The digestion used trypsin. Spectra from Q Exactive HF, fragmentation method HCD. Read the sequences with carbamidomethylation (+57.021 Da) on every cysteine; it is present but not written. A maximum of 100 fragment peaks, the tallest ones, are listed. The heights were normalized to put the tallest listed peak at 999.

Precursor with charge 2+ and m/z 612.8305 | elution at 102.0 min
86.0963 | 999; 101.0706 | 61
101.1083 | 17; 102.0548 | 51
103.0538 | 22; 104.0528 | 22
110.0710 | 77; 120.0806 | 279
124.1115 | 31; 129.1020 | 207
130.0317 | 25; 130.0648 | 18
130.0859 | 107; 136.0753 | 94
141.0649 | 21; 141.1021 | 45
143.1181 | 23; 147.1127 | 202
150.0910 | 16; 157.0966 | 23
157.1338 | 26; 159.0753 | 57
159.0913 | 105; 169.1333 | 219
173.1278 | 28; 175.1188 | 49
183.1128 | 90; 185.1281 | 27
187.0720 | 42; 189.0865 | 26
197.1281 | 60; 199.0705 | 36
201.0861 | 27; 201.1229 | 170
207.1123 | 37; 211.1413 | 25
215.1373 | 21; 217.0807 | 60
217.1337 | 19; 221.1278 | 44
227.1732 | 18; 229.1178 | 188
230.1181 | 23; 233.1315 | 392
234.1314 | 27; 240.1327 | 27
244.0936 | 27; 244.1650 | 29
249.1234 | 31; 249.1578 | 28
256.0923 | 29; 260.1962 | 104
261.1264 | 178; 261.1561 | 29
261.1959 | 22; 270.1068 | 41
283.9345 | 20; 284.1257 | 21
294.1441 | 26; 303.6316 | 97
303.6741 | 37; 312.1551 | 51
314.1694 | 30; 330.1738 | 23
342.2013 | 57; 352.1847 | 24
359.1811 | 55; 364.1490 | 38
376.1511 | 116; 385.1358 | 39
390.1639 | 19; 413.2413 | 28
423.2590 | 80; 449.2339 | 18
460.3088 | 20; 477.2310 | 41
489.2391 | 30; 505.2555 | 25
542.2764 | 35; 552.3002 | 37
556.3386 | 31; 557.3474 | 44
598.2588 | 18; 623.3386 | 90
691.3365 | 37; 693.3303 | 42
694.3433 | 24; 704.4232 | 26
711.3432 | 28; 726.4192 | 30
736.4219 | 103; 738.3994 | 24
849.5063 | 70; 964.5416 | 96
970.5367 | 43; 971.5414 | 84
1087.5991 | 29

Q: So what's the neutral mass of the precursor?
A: That works out to 1223.646 Da: (m/z − 1.00728) × 2.

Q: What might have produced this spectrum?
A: M(ox)LDILAEYLK
Posterior probability: 0.99

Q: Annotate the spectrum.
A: 86.10 imm. L/I | 101.11 imm. K | 102.05 imm. E | 104.05 imm. M | 129.10 y1-H2O | 130.09 y1-NH3 | 136.08 imm. Y | 147.11 y1 | 157.13 LA-CO internal | 185.13 LA internal | 197.13 b2-CH4SO | 201.09 AE internal | 201.12 LD-CO internal | 227.17 IL internal | 229.12 LD internal | 233.13 a2 | 260.20 y2 | 261.13 b2 | 312.16 b3-CH4SO | 314.17 LAE internal | 342.20 LDI internal | 364.15 AEY internal | 376.15 b3 | 413.24 DILA internal | 423.26 y3 | 477.23 LAEY internal | 489.24 b4 | 552.30 y4 | 623.34 y5 | 736.42 y6 | 738.40 b7-CH4SO | 849.51 y7 | 964.54 y8

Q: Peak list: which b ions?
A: b2, b3 and b4.

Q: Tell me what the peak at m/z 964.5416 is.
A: What appears at m/z 964.5416 is y8, namely the last 8 residues (DILAEYLK), charge 1+.

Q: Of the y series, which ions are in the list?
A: y1, y2, y3, y4, y5, y6, y7 and y8.

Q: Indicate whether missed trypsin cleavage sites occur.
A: It has none.